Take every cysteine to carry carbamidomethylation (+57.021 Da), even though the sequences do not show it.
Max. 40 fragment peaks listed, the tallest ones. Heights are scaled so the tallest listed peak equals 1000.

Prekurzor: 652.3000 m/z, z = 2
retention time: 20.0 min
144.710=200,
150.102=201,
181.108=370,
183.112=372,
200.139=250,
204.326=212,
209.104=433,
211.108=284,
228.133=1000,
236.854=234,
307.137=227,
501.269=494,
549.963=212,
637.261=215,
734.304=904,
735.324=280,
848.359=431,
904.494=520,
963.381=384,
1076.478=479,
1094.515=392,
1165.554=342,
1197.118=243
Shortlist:
1. INIDNPNDTCK [0.99]
Modified residues: only the fixed ones; Chemical formula: C52H86N16O21S; Bond coverage: 6 of 10; Precursor neutral mass: 1302.585 Da; Residues whose order the peaks leave open: I1-N2, N7-T9, C10-K11
Peak assignments:
| m/z | ion |
|---|---|
| 200.139 | a2 |
| 211.108 | b2-NH3 |
| 228.133 | b2 |
| 307.137 | y2 |
| 637.261 | y5 |
| 734.304 | y6 |
| 848.359 | y7 |
| 963.381 | y8 |
| 1076.478 | y9 |

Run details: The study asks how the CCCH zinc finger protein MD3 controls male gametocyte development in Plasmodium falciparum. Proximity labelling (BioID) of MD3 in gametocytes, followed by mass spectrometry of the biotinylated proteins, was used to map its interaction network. Sample conditions: organism: Plasmodium falciparum. enzyme=trypsin. The fragments were produced by HCD.